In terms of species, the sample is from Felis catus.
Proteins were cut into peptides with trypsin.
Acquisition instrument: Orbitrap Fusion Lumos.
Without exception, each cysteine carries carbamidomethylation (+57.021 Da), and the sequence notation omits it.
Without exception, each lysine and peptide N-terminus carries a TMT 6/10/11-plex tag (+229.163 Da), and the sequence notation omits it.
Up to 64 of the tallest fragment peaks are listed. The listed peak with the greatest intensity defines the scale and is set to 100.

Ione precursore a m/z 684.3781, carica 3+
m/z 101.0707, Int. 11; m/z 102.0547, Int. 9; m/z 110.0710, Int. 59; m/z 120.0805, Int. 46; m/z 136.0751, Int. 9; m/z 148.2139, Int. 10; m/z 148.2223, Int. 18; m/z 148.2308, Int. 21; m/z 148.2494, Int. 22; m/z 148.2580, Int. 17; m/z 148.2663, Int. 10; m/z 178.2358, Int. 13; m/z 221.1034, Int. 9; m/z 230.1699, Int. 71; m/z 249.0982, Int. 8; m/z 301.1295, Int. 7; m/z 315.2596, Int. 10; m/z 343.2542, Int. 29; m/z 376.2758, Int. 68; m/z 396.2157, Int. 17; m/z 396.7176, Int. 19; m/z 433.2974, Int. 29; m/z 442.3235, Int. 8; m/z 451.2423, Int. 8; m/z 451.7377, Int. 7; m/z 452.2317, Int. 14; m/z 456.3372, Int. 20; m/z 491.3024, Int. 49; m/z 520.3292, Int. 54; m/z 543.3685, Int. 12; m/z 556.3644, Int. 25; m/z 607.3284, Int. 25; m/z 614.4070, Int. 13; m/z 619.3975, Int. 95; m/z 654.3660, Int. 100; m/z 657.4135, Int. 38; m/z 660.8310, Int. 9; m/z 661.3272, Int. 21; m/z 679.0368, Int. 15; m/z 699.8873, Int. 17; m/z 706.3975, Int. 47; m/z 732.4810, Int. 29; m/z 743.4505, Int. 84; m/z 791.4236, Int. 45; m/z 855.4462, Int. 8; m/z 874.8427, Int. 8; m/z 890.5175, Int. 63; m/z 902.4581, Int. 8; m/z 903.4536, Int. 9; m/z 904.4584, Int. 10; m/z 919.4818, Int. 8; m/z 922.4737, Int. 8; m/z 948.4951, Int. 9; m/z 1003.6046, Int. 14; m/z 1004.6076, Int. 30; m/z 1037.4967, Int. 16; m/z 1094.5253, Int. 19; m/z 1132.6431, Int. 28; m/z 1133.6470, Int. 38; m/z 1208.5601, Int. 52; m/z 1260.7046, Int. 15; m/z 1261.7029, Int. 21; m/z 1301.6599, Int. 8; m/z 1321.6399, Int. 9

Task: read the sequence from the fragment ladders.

With a charge of 3+, the precursor at m/z 684.3781 amounts to 2050.112 Da as a neutral molecule.

From the C-terminus, the y series, with water plus one proton (19.018) as its origin:
y1 376.2758: +357.2580 = K(+229.16)
y2 491.3024: +115.0266 = D
y3 654.3660: +163.0636 = Y
y4 791.4236: +137.0576 = H
y5 919.4818: +128.0582 = Q
Subtracting the last y ion from MH+: 1131.64 = a gap that this step does not resolve

b ions, from the N-terminus, starting at a proton (1.007):
b1 343.2542: +342.2469 = L/I with the terminal +229.16
b2 456.3372: +113.0830 = L/I
b3 543.3685: +87.0313 = S
b4 614.4070: +71.0385 = A
b5 743.4505: +129.0435 = E
b6 890.5175: +147.0670 = F
b7 1003.6046: +113.0871 = L/I
b8 1132.6431: +129.0385 = E
b9 1260.7046: +128.0615 = Q

It matches LLSAEFLEQHYDK, which is 2050.114 Da by calculation. The masses do not tell L from I, so that choice is not read from the ladders.

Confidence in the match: secure, 99%
What each peak is: 101.0707 (immonium Q), 102.0547 (immonium E), 110.0710 (immonium H), 120.0805 (immonium F), 136.0751 (immonium Y), 230.1699 (intact tag), 301.1295 (internal HY), 315.2596 (a1), 343.2542 (b1), 376.2758 (y1), 396.2157 (y4^2), 451.2423 (y5-H2O^2), 456.3372 (b2), 491.3024 (y2), 543.3685 (b3), 614.4070 (b4), 654.3660 (y3), 743.4505 (b5), 791.4236 (y4), 890.5175 (b6), 902.4581 (y5-NH3), 903.4536 (y5-NH3+i), 904.4584 (y5-NH3+2i), 919.4818 (y5), 1003.6046 (b7), 1132.6431 (b8), 1133.6470 (b8+i), 1260.7046 (b9), 1261.7029 (b9+i)